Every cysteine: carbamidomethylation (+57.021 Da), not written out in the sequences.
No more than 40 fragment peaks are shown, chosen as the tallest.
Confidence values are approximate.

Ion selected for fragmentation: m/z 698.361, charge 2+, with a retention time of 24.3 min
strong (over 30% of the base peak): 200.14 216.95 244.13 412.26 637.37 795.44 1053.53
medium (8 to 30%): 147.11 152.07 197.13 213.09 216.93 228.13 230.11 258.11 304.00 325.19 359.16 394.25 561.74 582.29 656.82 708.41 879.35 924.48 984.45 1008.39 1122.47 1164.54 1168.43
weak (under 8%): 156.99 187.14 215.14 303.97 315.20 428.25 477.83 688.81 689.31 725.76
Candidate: ITQEESAPGAPPAK, probability 0.99
PTMs: none; Chemical formula: C60H98N16O22; Protein match: FYN-binding protein 1 (FYB1, A0AAA9SAB5); Protein positions: 362-375; Protein's organism: Bos taurus
Explained peaks: 412.26 y4, 637.37 y7, 200.14 y2-H2O, 795.44 y9, 1053.53 y11, 924.48 y10, 582.29 y12-H2O++, 708.41 y8, 230.11 int TQ, 258.11 int QE, 147.11 y1, 197.13 b2-H2O, 325.19 b3-H2O, 359.16 int TQE, 394.25 y4-H2O, 315.20 y3, 187.14 a2, 215.14 b2

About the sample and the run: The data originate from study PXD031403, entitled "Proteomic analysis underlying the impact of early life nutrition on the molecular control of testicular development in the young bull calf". Sample species: Bos taurus. Experimental condition: material: testes parenchyma. Proteins were digested with trypsin. Instrument used: Q Exactive. Fragmentation used: HCD.